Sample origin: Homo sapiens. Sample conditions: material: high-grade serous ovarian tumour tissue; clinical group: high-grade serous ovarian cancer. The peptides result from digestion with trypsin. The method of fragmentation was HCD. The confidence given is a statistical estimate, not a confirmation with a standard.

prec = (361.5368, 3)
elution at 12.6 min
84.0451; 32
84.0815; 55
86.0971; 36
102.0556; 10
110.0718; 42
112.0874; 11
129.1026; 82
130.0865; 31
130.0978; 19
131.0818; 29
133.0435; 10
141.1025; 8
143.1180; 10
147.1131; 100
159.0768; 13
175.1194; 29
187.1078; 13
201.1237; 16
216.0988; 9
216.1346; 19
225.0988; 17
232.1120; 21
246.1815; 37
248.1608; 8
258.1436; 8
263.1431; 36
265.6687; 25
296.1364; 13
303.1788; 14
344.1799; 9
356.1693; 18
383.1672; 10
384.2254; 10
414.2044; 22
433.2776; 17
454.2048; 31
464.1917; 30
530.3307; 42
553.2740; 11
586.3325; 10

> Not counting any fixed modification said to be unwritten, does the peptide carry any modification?
None to report.

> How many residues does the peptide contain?
The peptide is 11 residues long.

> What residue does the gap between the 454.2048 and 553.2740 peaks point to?
Measured gap 99.0692 versus residue mass 99.0684: a match to valine (V).

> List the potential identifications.
SASHAVPASKK [0.99]

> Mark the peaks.
ion	m/z
y1	147.1131
y4	433.2776
y5	530.3307
y5(2+)	265.6687
b2	159.0768
b4	383.1672
b5	454.2048
b6	553.2740
y1-H2O	129.1026
y1-NH3	130.0865
a2	131.0818
internal ASH	296.1364
internal PASK	384.2254
immonium K-NH3	84.0815
immonium H	110.0718

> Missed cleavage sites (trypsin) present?
Missed sites: 1, after K10.

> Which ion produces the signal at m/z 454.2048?
The signal at m/z 454.2048 is annotated b5: the first 5 residues (SASHA), charge 1+.

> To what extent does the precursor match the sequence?
The theoretical m/z is 361.5366, which gives an error of +0.5 ppm.

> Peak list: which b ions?
b2, b4, b5 and b6.